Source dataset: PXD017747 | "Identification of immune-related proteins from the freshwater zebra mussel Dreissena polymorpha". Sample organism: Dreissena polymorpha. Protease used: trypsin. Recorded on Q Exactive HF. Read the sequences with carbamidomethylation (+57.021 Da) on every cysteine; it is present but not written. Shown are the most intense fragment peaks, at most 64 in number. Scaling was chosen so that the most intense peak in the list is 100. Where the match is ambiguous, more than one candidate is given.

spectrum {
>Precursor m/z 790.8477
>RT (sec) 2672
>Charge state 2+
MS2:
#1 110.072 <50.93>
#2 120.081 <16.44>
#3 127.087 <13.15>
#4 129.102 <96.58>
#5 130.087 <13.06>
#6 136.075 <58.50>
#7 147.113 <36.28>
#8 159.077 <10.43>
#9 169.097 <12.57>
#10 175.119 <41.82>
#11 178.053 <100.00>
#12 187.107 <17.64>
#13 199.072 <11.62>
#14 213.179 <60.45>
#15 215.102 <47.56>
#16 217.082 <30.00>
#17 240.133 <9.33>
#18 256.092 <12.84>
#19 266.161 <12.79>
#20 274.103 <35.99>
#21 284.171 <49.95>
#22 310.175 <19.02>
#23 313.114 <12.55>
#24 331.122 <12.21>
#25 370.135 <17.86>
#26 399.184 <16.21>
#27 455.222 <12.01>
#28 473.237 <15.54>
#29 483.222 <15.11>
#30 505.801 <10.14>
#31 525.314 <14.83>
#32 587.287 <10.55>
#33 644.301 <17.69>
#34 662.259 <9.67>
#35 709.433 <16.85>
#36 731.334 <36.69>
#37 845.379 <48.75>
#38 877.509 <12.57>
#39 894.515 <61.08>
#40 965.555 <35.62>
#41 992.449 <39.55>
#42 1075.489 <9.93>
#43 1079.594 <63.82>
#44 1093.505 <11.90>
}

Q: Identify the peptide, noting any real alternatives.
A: VDTGDTFNSGNYYK
Conf.: high

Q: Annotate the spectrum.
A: 120.081 immonium F | 129.102 y1-H2O | 130.087 y1-NH3 | 136.075 immonium Y | 147.113 y1 | 187.107 a2 | 215.102 b2 | 256.092 int(DTG-H2O) | 274.103 int(DTG) | 310.175 y2 | 473.237 y3 | 587.287 y4 | 644.301 y5 | 731.334 y6 | 845.379 y7 | 992.449 y8 | 1075.489 y9-H2O | 1093.505 y9

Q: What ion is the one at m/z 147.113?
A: The peak at m/z 147.113 is y1: the last residue (K), charge 1+.

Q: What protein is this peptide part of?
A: Uncharacterized protein (DPMN_096277, A0A9D4L812), residues 156 to 169.

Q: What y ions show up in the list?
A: y1, y2, y3, y4, y5, y6, y7, y8 and y9.

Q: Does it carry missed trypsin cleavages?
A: No, none.